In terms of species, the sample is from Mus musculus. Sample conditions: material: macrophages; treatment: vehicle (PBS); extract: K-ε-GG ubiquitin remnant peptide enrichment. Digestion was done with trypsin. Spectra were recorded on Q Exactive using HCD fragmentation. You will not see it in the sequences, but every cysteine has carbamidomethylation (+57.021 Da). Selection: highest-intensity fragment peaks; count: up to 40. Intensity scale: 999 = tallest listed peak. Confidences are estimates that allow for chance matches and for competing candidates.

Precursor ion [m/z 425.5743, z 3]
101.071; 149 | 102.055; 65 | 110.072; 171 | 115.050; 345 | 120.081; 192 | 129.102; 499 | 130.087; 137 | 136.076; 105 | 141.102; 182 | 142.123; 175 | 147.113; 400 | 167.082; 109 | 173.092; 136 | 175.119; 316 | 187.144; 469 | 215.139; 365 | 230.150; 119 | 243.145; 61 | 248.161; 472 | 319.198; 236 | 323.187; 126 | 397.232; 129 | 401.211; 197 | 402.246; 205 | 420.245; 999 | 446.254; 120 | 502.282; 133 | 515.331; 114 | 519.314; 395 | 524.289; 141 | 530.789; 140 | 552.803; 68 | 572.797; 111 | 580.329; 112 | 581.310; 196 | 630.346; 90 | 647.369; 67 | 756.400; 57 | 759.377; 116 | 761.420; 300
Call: ITGK(+114.04)NQVTATK (0.99)
Modifications: a diglycine remnant of ubiquitin on K4; Share of listed intensity explained: 64%; Cleavages seen: 10 of 10; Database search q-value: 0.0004; Source protein: Dihydrolipoyl dehydrogenase, mitochondrial (Dld, O08749); Species: Mus musculus
Peak identities: Q immonium 101.071, y(1)-H2O 129.102, y(1)-NH3 130.087, y(1) 147.113, int(TA) 173.092, a(2) 187.144, b(2) 215.139, y(2)-H2O 230.150, y(2) 248.161, y(3) 319.198, y(4) 420.245, y(8)++ 502.282, y(5) 519.314, y(9)++ 530.789, y(10)-NH3++ 572.797, y(10)++ 581.310, y(6)-NH3 630.346, y(6) 647.369, b(6) 756.400, y(7) 761.420